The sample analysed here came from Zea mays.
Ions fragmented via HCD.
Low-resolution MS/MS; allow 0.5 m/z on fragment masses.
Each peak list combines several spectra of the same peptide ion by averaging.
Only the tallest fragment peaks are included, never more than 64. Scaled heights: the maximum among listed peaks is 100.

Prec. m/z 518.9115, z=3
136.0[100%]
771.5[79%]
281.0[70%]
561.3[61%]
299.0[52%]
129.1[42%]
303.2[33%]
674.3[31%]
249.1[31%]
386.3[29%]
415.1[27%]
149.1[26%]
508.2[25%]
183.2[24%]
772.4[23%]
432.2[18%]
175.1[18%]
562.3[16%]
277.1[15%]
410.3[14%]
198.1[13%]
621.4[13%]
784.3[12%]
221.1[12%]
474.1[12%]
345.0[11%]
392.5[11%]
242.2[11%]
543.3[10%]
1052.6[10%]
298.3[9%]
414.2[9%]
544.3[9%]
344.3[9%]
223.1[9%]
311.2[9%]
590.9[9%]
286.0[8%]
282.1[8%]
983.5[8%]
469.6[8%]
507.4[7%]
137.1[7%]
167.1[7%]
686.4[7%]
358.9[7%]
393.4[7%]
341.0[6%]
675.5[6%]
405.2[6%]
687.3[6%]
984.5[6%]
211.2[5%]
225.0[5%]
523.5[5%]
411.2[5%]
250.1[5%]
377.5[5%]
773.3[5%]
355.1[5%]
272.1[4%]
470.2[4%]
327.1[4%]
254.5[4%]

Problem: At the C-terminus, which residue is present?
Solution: R (arginine).

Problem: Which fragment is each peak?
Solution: 175.1 = y1 +R, 303.2 = y2 +Q, 432.2 = y3 +E, 561.3 = y4 +E, 281.0 = y4^2+, 674.3 = y5 +L, 771.5 = y6 +P, 386.3 = y6^2+, 983.5 = y8 +PD, 277.1 = b2 +YL, 405.2 = b3 +K, 784.3 = b6 +S(ph)PD, 414.2 = y3-18, 415.1 = y3-17, 543.3 = y4-18, 590.9 = y10-98^2+, 686.4 = b6-98, 249.1 = a2, 392.5 = b7-98^2+ or b6^2+, 136.0 = imm(Y), 675.5 = y5 iso1, 772.4 = y6 iso1, 984.5 = y8 iso1

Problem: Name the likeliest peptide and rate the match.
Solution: YLKS(ph)PDPLEEQR
Chance of being right: 99%

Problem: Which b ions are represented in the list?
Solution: b2, b3 and b6.

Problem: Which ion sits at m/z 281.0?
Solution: m/z 281.0 corresponds to y4^2+, i.e. the last 4 residues (EEQR), charge 2+.

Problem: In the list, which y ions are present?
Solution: y1, y2, y3, y4, y5, y6 and y8.